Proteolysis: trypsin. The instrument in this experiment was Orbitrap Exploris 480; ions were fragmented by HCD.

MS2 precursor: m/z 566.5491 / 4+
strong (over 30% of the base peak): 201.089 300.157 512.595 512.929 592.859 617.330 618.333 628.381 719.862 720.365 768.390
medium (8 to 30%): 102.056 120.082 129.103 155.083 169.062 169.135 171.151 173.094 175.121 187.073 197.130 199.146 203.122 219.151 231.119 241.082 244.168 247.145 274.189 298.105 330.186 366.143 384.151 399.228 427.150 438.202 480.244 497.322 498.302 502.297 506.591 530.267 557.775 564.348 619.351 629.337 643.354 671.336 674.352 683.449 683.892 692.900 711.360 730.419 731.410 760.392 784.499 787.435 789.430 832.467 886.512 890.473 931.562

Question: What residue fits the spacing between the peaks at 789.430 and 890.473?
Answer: A residue mass of 101.048, that of threonine (T), matches the observed gap of 101.043.

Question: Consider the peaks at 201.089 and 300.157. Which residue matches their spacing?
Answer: Gap: 99.068 | Match: valine (V) | Residue mass: 99.068

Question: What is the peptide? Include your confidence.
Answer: AEVVVMVPPGADAHTYEPKPR (prob. 0.99)

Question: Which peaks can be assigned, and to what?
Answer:
imm. E	102.056
a2	173.094
y1	175.121
b2	201.089
b3	300.157
int. VVM	330.186
b4	399.228
int. PPGAD	438.202
y13^3+	480.244
y4	497.322
y14^3+	512.595
y14^3+ 13C	512.929
b6	629.337
y12^2+	671.336
y13^2+	719.862
y13^2+ 13C	720.365
y14^2+	768.390
y6	789.430
y7	890.473

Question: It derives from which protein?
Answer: ABC transporter substrate-binding protein (C3Y92_12430, A0A4P6HMP0, Solidesulfovibrio carbinolicus), residues 45 to 65.

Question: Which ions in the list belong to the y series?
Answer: y1, y4, y6, y7, y12, y13 and y14.

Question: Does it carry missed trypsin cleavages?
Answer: None.

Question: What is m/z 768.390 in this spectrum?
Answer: m/z 768.390 = y14^2+; the last 14 residues (PPGADAHTYEPKPR), charge 2+.